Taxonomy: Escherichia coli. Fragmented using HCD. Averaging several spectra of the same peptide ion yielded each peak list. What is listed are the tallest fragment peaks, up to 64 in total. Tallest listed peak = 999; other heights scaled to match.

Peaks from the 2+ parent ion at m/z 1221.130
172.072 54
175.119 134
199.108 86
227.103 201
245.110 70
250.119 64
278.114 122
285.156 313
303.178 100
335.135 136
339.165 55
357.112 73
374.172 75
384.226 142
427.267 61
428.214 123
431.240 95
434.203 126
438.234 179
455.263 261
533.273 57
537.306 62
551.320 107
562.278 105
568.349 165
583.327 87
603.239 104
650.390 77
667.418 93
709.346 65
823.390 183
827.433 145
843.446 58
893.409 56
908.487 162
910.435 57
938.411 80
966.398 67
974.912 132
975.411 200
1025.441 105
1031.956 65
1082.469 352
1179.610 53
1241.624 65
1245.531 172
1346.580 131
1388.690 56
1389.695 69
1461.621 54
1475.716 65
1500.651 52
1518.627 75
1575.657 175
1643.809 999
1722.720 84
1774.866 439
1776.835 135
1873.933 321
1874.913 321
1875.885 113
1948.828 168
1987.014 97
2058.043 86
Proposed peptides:
* NGLVAIVMPASFFADEQSYILR: 99%
Calculated monoisotopic mass: 2440.2461 Da
Share of listed intensity explained: 49%
Order not fixed by the main ion series: N1-G2, P9-A10, F13-D15, E16-L21
Peak identities:
1643.81  y14
1774.87  y15
1873.93  y16
1874.91  y16 isotope
285.16  b3
455.26  b5
438.23  b5-NH3
568.35  b6
908.49  y7
384.23  b4
175.12  y1
551.32  b6-NH3
1987.01  y17
667.42  b7
2058.04  y18
650.39  b7-NH3
1389.70  y11 isotope
1241.62  y10
1475.72  y12
427.27  a5
1388.69  y11
172.07  b2